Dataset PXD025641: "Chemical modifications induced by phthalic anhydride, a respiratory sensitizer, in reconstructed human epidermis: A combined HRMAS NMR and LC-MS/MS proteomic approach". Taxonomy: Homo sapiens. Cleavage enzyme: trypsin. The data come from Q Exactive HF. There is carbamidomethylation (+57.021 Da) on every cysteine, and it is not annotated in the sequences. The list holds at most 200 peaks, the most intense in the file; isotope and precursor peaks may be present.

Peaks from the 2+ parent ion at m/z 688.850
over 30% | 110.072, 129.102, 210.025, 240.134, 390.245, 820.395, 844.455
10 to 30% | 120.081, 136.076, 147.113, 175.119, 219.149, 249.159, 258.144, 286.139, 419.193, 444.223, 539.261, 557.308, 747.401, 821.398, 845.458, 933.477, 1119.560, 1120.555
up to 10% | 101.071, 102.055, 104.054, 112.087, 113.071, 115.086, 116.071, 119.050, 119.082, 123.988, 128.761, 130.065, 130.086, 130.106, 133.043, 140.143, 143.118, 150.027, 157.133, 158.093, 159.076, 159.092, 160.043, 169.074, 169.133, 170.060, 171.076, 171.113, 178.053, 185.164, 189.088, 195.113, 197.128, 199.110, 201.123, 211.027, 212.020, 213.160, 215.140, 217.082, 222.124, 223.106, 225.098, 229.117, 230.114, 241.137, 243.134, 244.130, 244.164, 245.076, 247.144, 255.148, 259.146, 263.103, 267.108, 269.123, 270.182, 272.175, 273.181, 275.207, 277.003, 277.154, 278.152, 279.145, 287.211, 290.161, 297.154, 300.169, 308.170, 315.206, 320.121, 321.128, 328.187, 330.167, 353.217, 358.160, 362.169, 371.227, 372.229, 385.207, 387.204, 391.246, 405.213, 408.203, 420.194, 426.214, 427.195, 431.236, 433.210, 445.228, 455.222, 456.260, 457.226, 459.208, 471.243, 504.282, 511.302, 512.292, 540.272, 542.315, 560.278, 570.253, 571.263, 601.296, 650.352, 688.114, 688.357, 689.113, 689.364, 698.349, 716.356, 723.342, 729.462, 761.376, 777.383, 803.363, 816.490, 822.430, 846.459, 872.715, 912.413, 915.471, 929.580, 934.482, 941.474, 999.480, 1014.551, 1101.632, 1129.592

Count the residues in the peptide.
It has 11 residues.

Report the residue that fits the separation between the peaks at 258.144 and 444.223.
The gap is 186.079, which matches tryptophan (W), residue mass 186.079.

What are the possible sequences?
EKWLPYEAGQR [99%]

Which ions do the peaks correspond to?
- 101.071: imm. Q
- 102.055: a1
- 112.087: imm. R-NH3
- 136.076: imm. Y
- 158.093: y1-NH3
- 159.092: imm. W
- 175.119: y1
- 240.134: b2-H2O
- 241.137: b2-H2O+i
- 258.144: b2
- 259.146: b2+i
- 426.214: b3-H2O
- 427.195: b3-NH3
- 431.236: y4
- 444.223: b3
- 445.228: b3+i
- 557.308: b4
- 560.278: y5
- 723.342: y6
- 803.363: y7-NH3
- 820.395: y7
- 821.398: y7+i
- 915.471: y8-H2O
- 933.477: y8
- 934.482: y8+i
- 1119.560: y9
- 1120.555: y9+i

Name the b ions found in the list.
b2, b3 and b4.

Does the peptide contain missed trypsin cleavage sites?
Missed after K2; count 1.

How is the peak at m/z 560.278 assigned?
The identity of the m/z 560.278 peak is y5: the last 5 residues (EAGQR), charge 1+.